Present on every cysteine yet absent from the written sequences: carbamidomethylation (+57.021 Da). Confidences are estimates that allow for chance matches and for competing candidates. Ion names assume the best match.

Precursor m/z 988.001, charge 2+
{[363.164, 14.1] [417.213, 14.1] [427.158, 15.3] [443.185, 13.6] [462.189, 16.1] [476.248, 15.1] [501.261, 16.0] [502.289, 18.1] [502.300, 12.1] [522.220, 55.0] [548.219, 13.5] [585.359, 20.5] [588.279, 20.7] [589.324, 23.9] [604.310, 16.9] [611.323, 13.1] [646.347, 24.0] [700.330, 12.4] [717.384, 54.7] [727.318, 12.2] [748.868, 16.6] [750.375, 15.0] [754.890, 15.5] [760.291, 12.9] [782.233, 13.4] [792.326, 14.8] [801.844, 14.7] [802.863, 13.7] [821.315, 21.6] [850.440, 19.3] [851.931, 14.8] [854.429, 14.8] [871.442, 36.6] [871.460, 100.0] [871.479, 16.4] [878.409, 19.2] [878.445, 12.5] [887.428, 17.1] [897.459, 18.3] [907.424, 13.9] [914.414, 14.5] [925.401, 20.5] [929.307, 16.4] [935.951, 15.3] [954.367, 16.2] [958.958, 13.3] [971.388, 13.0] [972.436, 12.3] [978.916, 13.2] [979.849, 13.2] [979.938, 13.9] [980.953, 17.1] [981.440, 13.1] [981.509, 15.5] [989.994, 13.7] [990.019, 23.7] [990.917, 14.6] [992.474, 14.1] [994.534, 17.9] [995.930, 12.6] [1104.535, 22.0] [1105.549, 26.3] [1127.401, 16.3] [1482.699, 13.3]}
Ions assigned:
y4 502.300
y5 +S 589.324
y6 +G 646.347
y8 +PQ 871.460
y13++ 750.375
b4 476.248
b5 +Q 604.310
b6 +L 717.384
b9 +CNL 1104.535
y8-NH3 854.429
y13-NH3 1482.699
y16-H2O++ 897.459
Putative peptide: YLQAQLCNLPQGSLQNK (prob. 90%)
Modifications: only the fixed ones; Calculated mass: 1973.9993 Da; Matched intensity: 27%; Cleavages seen: 7 of 16; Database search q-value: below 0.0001; Source protein: Lysine-specific demethylase 6A (KDM6A, O15550); Protein positions: 396-412; Organism: Homo sapiens; Observed mass: 1973.987 Da; Residues the ladder does not order: Y1-A4, C7-L9, P10-Q11, L14-K17

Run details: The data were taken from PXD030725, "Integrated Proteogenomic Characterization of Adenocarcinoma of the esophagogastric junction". The sample analysed here came from Homo sapiens. Proteomic and phosphoproteomic profiling of esophagogastric junction adenocarcinoma tumors and paired normal adjacent tissues from patients. The design supports tumor versus normal adjacent tissue comparisons and comparison of proteomic subtypes among tumors. Recorded for this sample: material: esophagogastric junction tissue. The proteins had been digested by trypsin. These spectra were measured on autoflex.